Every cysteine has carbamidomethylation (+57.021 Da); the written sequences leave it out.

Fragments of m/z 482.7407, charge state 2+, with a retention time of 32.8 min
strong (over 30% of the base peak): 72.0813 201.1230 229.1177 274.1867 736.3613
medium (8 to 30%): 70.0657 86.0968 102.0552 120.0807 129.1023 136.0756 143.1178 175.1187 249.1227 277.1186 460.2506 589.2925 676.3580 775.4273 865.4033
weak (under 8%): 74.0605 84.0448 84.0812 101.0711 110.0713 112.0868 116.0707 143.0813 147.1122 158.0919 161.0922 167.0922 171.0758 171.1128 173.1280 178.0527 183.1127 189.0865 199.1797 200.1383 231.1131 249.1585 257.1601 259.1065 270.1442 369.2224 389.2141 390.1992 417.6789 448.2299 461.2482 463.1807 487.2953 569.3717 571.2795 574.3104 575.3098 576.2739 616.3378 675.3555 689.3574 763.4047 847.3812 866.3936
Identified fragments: 175.1187 y1+ +R | 274.1867 y2+ +V | 389.2141 y3+ +D | 460.2506 y4+ +A | 589.2925 y5+ +E | 736.3613 y6+ +F | 865.4033 y7+ +E | 229.1177 b2+ +VE | 158.0919 y1-NH3+ | 257.1601 y2-NH3+ | 571.2795 y5-H2O+ | 201.1230 a2+ | 249.1227 EF-CO internal | 259.1065 EF-H2O internal | 277.1186 EF internal | 463.1807 FEAD internal | 72.0813 imm. V | 84.0448 imm. E-H2O | 102.0552 imm. E | 112.0868 imm. R-NH3 | 120.0807 imm. F
Putative peptide: VEFEADVR, 0.99
Modifications: none | Chemical formula: C42H65N11O15 | Calculated monoisotopic mass: 963.4662 Da | Mass error: +0.7 ppm | Bond coverage: 7 of 7 | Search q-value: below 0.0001 | Precursor neutral mass: 963.467 Da | Order taken from the database: none

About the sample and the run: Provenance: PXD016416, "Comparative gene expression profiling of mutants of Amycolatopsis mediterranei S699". Organism: Amycolatopsis mediterranei S699. Recorded for this sample: material: cells. Digestion: trypsin. Which instrument? Q Exactive.